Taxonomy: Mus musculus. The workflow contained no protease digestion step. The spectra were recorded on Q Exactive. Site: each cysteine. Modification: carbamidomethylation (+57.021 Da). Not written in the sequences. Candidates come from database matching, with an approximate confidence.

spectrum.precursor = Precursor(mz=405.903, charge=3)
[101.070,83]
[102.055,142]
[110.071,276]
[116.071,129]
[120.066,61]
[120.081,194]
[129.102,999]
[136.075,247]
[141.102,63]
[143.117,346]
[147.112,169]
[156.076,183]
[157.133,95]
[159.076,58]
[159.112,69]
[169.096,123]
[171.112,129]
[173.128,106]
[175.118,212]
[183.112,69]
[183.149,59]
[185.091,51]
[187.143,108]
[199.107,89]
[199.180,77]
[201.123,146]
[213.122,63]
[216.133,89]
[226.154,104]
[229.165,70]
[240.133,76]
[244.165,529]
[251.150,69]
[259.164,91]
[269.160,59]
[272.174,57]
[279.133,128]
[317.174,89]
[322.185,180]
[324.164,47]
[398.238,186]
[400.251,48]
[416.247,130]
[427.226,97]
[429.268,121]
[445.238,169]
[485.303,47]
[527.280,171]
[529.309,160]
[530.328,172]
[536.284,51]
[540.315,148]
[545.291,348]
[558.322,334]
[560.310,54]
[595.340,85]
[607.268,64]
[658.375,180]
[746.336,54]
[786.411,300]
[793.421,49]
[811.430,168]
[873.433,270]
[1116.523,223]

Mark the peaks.
147.11 (y1), 244.17 (y2), 416.25 (y4), 545.29 (y5), 658.38 (y6), 529.31 (y10^2+), 159.08 (b2), 445.24 (b5), 558.32 (b6), 129.10 (y1-H2O), 226.15 (y2-H2O), 398.24 (y4-H2O), 527.28 (y5-H2O), 269.16 (b3-H2O), 427.23 (b5-H2O), 540.32 (b6-H2O), 530.33 (a6), 400.25 (int. KSAI), 102.06 (immonium E)

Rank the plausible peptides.
ASKSAILEATPK
P(correct): 99%

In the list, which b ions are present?
b2, b5 and b6.

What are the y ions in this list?
y1, y2, y4, y5, y6 and y10.

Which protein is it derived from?
Ribosome-binding protein 1 (Rrbp1, Q99PL5), residues 164 to 175.